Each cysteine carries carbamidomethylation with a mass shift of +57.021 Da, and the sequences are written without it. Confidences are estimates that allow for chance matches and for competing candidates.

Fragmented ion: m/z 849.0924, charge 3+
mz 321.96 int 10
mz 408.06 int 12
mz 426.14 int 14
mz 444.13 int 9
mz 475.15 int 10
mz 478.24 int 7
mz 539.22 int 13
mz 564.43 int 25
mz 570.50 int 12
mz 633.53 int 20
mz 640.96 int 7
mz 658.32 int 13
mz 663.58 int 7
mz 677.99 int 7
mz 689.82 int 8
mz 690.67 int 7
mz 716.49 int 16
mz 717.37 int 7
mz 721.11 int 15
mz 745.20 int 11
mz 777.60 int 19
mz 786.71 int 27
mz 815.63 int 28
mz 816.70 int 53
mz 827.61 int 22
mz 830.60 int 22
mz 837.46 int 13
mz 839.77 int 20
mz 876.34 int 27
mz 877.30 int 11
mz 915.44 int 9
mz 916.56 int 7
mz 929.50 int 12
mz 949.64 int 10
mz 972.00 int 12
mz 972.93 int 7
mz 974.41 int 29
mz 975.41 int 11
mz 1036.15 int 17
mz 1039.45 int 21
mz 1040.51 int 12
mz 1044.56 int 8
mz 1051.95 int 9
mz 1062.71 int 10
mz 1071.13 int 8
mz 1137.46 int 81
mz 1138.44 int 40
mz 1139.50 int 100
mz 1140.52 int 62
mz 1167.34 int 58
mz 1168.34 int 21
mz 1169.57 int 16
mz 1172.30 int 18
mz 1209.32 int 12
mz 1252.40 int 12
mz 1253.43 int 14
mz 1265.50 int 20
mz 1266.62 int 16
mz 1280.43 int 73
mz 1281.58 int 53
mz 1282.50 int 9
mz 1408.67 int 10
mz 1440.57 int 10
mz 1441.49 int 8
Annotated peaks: 475.15 = y5, 716.49 = y7, 974.41 = y9, 1137.46 = y10, 1265.50 = y11, 633.53 = y11++, 689.82 = y12++, 677.99 = y17+++, 1051.95 = y18++, 444.13 = b4, 658.32 = b6, 745.20 = b7, 876.34 = b8, 1039.45 = b9, 1167.34 = b10, 1280.43 = b11, 640.96 = b11++, 1408.67 = b12, 786.71 = b13++, 915.44 = b15++, 972.00 = b16++, 1036.15 = b17++, 426.14 = b4-H2O, 1139.50 = a10, 717.37 = y7 iso1, 877.30 = b8 iso1, 975.41 = y9 iso1, 1040.51 = b9 iso1, 1138.44 = y10 iso1, 1168.34 = b10 iso1, 1266.62 = y11 iso1, 1281.58 = b11 iso1
Possible sequences:
1. SRAEAE(me)SMYQIKYEELQSLAGK (0.40)
2. SRAE(me)AESMYQIKYEELQSLAGK (0.35)
3. SR(me)AEAESMYQIKYEELQSLAGK (0.10)
Same sequence; the site is what is uncertain.
Precursor neutral mass: 2544.255 Da

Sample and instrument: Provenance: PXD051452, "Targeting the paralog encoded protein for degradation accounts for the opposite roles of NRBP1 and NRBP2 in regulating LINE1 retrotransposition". This one is from Homo sapiens. The sample: strain: MCF-7; material: cells; extract: immunoprecipitate, in-gel trypsin digest. Enzyme: trypsin. Fragments were measured at unit resolution, so match them within 0.5 m/z.